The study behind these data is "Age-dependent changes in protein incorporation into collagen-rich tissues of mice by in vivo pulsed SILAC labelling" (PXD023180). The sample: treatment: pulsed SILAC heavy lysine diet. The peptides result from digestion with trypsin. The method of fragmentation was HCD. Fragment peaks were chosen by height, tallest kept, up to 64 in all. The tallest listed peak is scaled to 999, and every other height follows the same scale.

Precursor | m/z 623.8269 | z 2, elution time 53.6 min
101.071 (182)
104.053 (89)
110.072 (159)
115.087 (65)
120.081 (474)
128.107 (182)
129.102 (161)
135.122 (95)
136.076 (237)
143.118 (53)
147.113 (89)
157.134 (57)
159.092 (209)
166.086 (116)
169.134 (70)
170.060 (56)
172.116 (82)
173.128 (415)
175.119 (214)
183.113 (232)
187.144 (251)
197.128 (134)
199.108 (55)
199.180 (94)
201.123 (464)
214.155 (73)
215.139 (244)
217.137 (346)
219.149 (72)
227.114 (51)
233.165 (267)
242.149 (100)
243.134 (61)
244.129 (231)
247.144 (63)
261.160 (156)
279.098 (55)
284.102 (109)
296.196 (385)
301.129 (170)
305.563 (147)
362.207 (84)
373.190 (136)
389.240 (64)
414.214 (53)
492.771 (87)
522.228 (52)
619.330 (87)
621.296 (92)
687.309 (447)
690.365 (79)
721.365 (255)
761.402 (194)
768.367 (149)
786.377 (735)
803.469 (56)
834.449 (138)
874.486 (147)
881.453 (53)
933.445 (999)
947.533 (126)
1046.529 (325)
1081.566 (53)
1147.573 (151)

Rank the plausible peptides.
VTIFVSRYDF [99%]

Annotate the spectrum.
166.086 y1
687.309 y5
786.377 y6
933.445 y7
1046.529 y8
1147.573 y9
201.123 b2
803.469 b7
1081.566 b9
768.367 y6-H2O
183.113 b2-H2O
296.196 b3-H2O
173.128 a2
187.144 int TI-CO
197.128 int TI-H2O
215.139 int TI
219.149 int FV-CO
233.165 int IF-CO
247.144 int FV
261.160 int IF
279.098 int YD
362.207 int TIF
522.228 int SRYD
120.081 imm F
136.076 imm Y

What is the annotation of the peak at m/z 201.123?
That's b2 at m/z 201.123, in other words the first 2 residues (VT), charge 1+.

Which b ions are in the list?
b2, b7 and b9.

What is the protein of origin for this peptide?
Fibulin-7 (Fbln7, Q501P1), residues 431 to 440.